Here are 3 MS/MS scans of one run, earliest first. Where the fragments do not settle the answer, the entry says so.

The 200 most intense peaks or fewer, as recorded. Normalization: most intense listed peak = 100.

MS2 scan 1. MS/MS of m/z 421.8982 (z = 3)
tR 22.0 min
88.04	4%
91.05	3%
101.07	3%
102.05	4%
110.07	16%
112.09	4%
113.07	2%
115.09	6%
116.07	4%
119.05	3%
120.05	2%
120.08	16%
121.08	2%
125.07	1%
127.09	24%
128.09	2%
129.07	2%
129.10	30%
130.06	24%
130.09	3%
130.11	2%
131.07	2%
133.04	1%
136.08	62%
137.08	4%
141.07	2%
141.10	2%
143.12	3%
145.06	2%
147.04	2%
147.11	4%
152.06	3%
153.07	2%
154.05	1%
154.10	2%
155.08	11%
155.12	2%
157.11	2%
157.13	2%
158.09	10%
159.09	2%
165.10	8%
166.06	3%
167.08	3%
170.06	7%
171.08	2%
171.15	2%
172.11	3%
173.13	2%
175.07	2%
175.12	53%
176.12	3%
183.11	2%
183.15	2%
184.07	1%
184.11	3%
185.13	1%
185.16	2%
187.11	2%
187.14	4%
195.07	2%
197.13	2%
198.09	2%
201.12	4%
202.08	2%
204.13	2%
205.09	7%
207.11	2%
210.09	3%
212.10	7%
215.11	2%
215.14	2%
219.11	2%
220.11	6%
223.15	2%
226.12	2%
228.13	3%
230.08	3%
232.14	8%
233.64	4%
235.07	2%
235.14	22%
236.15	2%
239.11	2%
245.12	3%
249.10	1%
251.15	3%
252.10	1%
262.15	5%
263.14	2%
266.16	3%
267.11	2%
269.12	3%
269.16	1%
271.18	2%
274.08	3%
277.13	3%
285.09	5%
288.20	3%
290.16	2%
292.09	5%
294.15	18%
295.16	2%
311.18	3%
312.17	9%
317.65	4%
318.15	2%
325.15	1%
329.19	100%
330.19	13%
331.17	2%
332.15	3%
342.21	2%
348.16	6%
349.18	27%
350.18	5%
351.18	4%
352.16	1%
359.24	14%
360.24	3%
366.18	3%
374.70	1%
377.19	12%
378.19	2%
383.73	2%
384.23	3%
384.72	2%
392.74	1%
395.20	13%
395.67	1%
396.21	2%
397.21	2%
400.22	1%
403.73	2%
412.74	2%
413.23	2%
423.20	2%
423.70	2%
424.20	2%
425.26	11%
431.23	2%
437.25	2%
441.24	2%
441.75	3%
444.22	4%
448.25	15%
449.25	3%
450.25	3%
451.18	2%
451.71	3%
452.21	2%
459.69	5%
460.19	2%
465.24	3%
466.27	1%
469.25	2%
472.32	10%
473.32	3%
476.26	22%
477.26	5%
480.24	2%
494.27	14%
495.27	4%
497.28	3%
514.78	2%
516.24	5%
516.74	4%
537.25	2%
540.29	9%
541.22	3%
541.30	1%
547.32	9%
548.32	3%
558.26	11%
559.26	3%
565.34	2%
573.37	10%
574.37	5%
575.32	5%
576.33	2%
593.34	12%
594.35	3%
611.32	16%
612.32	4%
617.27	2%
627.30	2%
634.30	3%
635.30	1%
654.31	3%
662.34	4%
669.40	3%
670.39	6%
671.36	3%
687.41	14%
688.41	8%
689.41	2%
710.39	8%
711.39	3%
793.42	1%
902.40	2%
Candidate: [+57.0215]-VHTVVLNDPGR
Match probability: 0.60
Not ruled out: VH[+57.0215]TVVLNDPGR, 0.15
These differ only in where the modification sits.
Ions assigned for the first candidate: 175.12 -> y1, 232.14 -> y2, 329.19 -> y3, 165.10 -> y3(2+), 444.22 -> y4, 558.26 -> y5, 294.15 -> b2, 395.20 -> b3, 494.27 -> b4, 593.34 -> b5, 157.11 -> y1-H2O, 158.09 -> y1-NH3, 215.11 -> y2-NH3, 311.18 -> y3-H2O, 312.17 -> y3-NH3, 654.31 -> y6-NH3, 377.19 -> b3-H2O, 476.26 -> b4-H2O, 575.32 -> b5-H2O, 129.10 -> a1, 266.16 -> a2, 466.27 -> a4, 565.34 -> a5, 127.09 -> internal PG-CO, 155.08 -> internal PG, 173.13 -> internal TV-CO, 183.11 -> internal TV-H2O, 201.12 -> internal TV, 202.08 -> internal ND-CO, 228.13 -> internal LN, 230.08 -> internal ND, 239.11 -> internal HT, 437.25 -> internal HTVV, 88.04 -> immonium D, 110.07 -> immonium H, 112.09 -> immonium R-NH3, 128.09 -> internal PG-CO iso1, 130.11 -> a1 iso1, 176.12 -> y1 iso1, 295.16 -> b2 iso1, 330.19 -> y3 iso1, 378.19 -> b3-H2O iso1, 396.21 -> b3 iso1, 477.26 -> b4-H2O iso1, 495.27 -> b4 iso1, 559.26 -> y5 iso1, 576.33 -> b5-H2O iso1

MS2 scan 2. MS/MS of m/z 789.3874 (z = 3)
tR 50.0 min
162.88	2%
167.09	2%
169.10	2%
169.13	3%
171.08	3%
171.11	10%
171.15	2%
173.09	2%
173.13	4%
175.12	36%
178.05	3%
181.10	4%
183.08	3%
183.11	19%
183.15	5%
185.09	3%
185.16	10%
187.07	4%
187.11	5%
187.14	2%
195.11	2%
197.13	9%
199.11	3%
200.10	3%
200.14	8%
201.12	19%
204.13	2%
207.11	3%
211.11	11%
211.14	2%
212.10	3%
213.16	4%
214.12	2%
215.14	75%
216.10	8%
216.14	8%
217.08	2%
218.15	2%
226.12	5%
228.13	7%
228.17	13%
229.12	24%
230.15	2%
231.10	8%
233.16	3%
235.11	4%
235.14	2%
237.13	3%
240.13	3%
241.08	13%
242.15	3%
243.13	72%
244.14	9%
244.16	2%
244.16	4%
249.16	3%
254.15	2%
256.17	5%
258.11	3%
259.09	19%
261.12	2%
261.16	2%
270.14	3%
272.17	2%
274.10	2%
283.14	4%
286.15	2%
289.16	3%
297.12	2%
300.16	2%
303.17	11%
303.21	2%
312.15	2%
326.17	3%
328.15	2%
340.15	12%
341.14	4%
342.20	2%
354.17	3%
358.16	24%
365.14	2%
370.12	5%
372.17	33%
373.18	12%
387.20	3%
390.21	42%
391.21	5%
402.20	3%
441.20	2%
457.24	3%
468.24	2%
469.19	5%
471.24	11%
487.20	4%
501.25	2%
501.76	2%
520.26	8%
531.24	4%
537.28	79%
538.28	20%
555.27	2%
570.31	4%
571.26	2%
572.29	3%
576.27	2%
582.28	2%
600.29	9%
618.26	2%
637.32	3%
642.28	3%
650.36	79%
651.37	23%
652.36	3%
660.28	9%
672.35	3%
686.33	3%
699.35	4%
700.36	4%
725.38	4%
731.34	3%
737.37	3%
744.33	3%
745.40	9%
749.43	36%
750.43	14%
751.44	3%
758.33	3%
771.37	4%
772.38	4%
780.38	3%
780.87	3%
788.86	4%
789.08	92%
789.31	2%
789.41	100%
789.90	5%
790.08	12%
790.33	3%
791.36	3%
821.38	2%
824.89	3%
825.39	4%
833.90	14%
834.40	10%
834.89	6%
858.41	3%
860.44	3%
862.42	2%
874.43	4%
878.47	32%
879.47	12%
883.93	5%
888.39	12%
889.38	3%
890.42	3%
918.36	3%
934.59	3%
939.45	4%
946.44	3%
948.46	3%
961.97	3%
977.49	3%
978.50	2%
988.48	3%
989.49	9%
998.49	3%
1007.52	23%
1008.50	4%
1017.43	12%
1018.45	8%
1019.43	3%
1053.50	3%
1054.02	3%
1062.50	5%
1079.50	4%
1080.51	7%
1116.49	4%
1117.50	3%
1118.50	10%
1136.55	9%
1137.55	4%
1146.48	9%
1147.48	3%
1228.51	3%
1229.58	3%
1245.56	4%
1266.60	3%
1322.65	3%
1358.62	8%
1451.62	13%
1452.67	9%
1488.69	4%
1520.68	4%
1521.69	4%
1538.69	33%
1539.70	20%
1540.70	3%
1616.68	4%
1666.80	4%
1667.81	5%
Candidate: LEEVEVKSGEEEEEVLFSQR picked at isotope +1
Match probability: 0.99
Ions assigned: 175.12 -> y1, 303.17 -> y2, 390.21 -> y3, 537.28 -> y4, 650.36 -> y5, 749.43 -> y6, 878.47 -> y7, 1007.52 -> y8, 1136.55 -> y9, 1538.69 -> y13, 833.90 -> y14(2+), 243.13 -> b2, 372.17 -> b3, 471.24 -> b4, 600.29 -> b5, 699.35 -> b6, 1229.58 -> b11, 1358.62 -> b12, 988.48 -> b17(2+), 286.15 -> y2-NH3, 1520.68 -> y13-H2O, 824.89 -> y14-H2O(2+), 874.43 -> y15-H2O(2+), 1053.50 -> y18-NH3(2+), 354.17 -> b3-H2O, 582.28 -> b5-H2O, 215.14 -> a2, 185.16 -> internal VL-CO, 187.07 -> internal GE, 201.12 -> internal EV-CO, 207.11 -> internal FS-CO, 211.11 -> internal EV-H2O, 213.16 -> internal VL, 216.10 -> internal SQ, 228.17 -> internal VK, 229.12 -> internal EV, 231.10 -> internal EE-CO, 233.16 -> internal LF-CO, 235.11 -> internal FS, 241.08 -> internal EE-H2O, 259.09 -> internal EE, 261.16 -> internal LF, 274.10 -> internal SGE, 340.15 -> internal EEV-H2O, 342.20 -> internal EVL, 358.16 -> internal EEV, 402.20 -> internal KSGE, 487.20 -> internal EEVE, 216.14 -> a2 iso1, 244.14 -> b2 iso1, 373.18 -> b3 iso1, 391.21 -> y3 iso1, 538.28 -> y4 iso1, 651.37 -> y5 iso1, 700.36 -> b6 iso1, 750.43 -> y6 iso1, 751.44 -> y6 iso2, 825.39 -> y14-H2O(2+) iso1, 834.40 -> y14(2+) iso1, 879.47 -> y7 iso1, 1137.55 -> y9 iso1, 1521.69 -> y13-H2O iso1, 1539.70 -> y13 iso1, 1540.70 -> y13 iso2

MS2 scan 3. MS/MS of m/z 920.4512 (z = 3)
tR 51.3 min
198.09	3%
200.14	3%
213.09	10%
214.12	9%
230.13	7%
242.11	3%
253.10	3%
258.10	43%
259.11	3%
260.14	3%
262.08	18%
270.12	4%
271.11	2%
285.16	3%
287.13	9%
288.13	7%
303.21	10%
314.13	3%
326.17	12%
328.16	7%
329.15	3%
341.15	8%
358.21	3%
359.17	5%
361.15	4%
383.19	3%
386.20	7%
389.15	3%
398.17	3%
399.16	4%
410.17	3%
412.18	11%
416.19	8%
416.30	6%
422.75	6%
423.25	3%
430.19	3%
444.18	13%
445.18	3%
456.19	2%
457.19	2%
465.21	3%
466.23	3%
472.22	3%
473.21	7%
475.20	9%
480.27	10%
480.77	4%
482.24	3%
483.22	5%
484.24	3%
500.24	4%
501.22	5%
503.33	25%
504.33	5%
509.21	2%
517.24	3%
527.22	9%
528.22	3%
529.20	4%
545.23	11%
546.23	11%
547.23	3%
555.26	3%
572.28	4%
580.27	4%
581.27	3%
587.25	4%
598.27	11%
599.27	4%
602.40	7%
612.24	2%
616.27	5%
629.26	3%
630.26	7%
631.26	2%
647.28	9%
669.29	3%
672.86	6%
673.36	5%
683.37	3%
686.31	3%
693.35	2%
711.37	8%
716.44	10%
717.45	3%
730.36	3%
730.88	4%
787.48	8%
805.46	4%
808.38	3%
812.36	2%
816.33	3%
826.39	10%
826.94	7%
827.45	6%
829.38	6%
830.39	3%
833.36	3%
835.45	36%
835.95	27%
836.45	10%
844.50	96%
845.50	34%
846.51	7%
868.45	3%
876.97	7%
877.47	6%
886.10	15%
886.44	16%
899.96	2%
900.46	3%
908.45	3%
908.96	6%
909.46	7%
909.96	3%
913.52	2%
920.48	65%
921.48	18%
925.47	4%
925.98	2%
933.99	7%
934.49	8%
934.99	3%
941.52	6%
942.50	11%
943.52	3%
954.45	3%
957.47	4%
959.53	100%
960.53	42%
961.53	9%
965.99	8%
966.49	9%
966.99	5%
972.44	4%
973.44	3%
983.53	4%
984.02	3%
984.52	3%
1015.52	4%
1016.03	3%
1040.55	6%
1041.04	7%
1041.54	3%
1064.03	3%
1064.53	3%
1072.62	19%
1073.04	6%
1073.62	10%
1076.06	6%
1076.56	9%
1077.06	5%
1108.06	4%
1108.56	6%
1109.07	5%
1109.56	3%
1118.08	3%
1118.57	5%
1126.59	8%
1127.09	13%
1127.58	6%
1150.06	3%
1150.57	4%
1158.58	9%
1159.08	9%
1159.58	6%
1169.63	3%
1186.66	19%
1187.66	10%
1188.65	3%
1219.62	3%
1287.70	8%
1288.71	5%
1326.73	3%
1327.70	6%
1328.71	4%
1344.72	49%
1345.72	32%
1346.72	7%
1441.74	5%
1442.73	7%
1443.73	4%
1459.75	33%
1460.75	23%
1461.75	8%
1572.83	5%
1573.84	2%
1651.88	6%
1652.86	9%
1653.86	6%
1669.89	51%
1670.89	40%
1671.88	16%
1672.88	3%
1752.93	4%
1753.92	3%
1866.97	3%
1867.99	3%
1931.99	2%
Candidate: DAAWTANVNM[+15.9949]PIDGTNIN[+0.9840]GANVSIKR
Match probability: 0.99
Ions assigned: 303.21 -> y2, 416.30 -> y3, 503.33 -> y4, 602.40 -> y5, 716.44 -> y6, 787.48 -> y7, 844.50 -> y8, 422.75 -> y8(2+), 959.53 -> y9, 480.27 -> y9(2+), 1186.66 -> y11, 1287.70 -> y12, 1344.72 -> y13, 672.86 -> y13(2+), 1459.75 -> y14, 1572.83 -> y15, 1669.89 -> y16, 835.45 -> y16(2+), 908.96 -> y17(2+), 965.99 -> y18(2+), 1015.52 -> y19(2+), 1108.06 -> y21(2+), 1158.58 -> y22(2+), 258.10 -> b3, 444.18 -> b4, 545.23 -> b5, 616.27 -> b6, 829.38 -> b8, 200.14 -> y3-NH3(2+), 941.52 -> y9-H2O, 942.50 -> y9-NH3, 1169.63 -> y11-NH3, 1327.70 -> y13-NH3, 1441.74 -> y14-H2O, 1442.73 -> y14-NH3, 1651.88 -> y16-H2O, 1652.86 -> y16-NH3, 826.94 -> y16-NH3(2+), 1752.93 -> y17-CH4SO, 876.97 -> y17-CH4SO(2+), 899.96 -> y17-H2O(2+), 1866.97 -> y18-CH4SO, 933.99 -> y18-CH4SO(2+), 957.47 -> y18-NH3(2+), 1064.03 -> y20-NH3(2+), 1076.06 -> y21-CH4SO(2+), 1126.59 -> y22-CH4SO(2+), 1150.06 -> y22-NH3(2+), 527.22 -> b5-H2O, 812.36 -> b8-NH3, 416.19 -> a4, 517.24 -> a5, 214.12 -> internal NV, 262.08 -> internal NM[+15.9949], 285.16 -> internal ANV, 287.13 -> internal TAN, 326.17 -> internal PID, 328.16 -> internal NVN, 359.17 -> internal AWT, 361.15 -> internal VNM[+15.9949], 383.19 -> internal PIDG, 386.20 -> internal TANV, 473.21 -> internal M[+15.9949]PID, 475.20 -> internal NVNM[+15.9949], 484.24 -> internal PIDGT, 259.11 -> b3 iso1, 423.25 -> y8(2+) iso1, 480.77 -> y9(2+) iso1, 504.33 -> y4 iso1, 528.22 -> b5-H2O iso1, 673.36 -> y13(2+) iso1, 830.39 -> b8 iso1, 835.95 -> y16(2+) iso1, 836.45 -> y16(2+) iso2, 845.50 -> y8 iso1, 846.51 -> y8 iso2, 877.47 -> y17-CH4SO(2+) iso1, 900.46 -> y17-H2O(2+) iso1, 909.46 -> y17(2+) iso1, 909.96 -> y17(2+) iso2, 934.49 -> y18-CH4SO(2+) iso1, 934.99 -> y18-CH4SO(2+) iso2, 960.53 -> y9 iso1, 961.53 -> y9 iso2, 966.49 -> y18(2+) iso1, 966.99 -> y18(2+) iso2, 1016.03 -> y19(2+) iso1, 1064.53 -> y20-NH3(2+) iso1, 1076.56 -> y21-CH4SO(2+) iso1, 1077.06 -> y21-CH4SO(2+) iso2, 1108.56 -> y21(2+) iso1, 1109.07 -> y21(2+) iso2, 1109.56 -> y21(2+) iso3, 1127.09 -> y22-CH4SO(2+) iso1, 1127.58 -> y22-CH4SO(2+) iso2, 1150.57 -> y22-NH3(2+) iso1, 1159.08 -> y22(2+) iso1, 1159.58 -> y22(2+) iso2, 1187.66 -> y11 iso1, 1188.65 -> y11 iso2, 1288.71 -> y12 iso1, 1328.71 -> y13-NH3 iso1, 1345.72 -> y13 iso1, 1346.72 -> y13 iso2, 1443.73 -> y14-NH3 iso1, 1460.75 -> y14 iso1, 1461.75 -> y14 iso2, 1573.84 -> y15 iso1, 1653.86 -> y16-NH3 iso1, 1670.89 -> y16 iso1, 1671.88 -> y16 iso2, 1672.88 -> y16 iso3, 1753.92 -> y17-CH4SO iso1, 1867.99 -> y18-CH4SO iso1

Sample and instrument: Sample organism: Phaeodactylum tricornutum. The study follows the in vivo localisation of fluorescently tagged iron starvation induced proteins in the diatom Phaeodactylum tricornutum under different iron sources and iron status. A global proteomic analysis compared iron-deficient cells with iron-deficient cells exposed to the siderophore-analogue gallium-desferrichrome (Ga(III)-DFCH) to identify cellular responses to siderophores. Sample details: material: cells. Digested with trypsin. Spectra from Q Exactive Plus.